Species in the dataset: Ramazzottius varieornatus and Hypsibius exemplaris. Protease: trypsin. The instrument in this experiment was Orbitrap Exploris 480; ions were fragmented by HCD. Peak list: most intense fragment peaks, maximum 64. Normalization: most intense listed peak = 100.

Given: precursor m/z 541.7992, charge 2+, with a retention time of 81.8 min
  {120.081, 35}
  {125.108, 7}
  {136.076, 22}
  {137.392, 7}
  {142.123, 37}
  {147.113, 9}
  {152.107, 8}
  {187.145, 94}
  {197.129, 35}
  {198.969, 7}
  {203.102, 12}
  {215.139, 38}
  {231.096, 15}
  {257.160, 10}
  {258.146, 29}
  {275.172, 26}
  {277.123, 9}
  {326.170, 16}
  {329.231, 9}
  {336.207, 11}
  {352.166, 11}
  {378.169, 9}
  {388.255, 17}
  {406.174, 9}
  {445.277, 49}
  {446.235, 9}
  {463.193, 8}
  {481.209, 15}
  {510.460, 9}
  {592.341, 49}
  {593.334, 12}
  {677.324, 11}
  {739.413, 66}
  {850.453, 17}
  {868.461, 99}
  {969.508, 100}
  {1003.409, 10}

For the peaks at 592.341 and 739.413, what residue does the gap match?
The interval measures 147.072 and matches phenylalanine (F), residue mass 147.068.

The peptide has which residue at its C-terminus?
Lysine [K].

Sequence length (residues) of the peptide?
Residue count: 9.

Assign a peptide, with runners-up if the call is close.
ITEFFGLQK - 0.99

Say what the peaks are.
969.508	y8
868.461	y7
187.145	a2
739.413	y6
445.277	y4
592.341	y5
215.139	b2
197.129	b2-H2O
120.081	immonium F
258.146	y2-NH3
275.172	y2
388.255	y3
850.453	y7-H2O
326.170	b3-H2O
231.096	internal TE
481.209	internal EFFG
203.102	internal TE-CO
677.324	b6-H2O
352.166	internal FFG
257.160	y2-H2O
147.113	y1

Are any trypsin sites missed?
No missed cleavages.

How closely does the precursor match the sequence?
By calculation the m/z is 541.7977, which means an error of +2.8 ppm.